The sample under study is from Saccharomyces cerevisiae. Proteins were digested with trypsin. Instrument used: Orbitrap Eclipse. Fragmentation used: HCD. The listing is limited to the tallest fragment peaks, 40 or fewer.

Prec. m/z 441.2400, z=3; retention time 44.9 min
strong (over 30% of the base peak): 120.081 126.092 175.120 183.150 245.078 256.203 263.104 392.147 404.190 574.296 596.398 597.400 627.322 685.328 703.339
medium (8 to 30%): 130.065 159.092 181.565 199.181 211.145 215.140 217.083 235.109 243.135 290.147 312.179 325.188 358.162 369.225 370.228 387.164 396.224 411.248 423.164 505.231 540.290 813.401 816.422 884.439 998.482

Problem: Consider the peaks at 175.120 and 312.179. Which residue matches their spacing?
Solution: The spacing of 137.059 matches histidine (H), whose residue mass is 137.059.

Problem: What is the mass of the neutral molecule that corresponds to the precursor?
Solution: Applying (m/z − 1.00728) × 3 yields 1320.698 Da.

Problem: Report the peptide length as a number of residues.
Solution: 11 residues in total.

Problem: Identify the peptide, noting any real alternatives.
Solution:
1. IPINAWSEVHR (0.99)

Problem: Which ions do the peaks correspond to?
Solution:
mz,ion
159.092,immonium W
175.120,y1
183.150,a2
211.145,b2
312.179,y2
325.188,int PIN
396.224,int PINA
411.248,y3
540.290,y4
574.296,b10^2
627.322,y5
813.401,y6
884.439,y7
998.482,y8

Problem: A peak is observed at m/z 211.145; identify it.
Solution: m/z 211.145 is identified as b2, representing the first 2 residues (IP), charge 1+.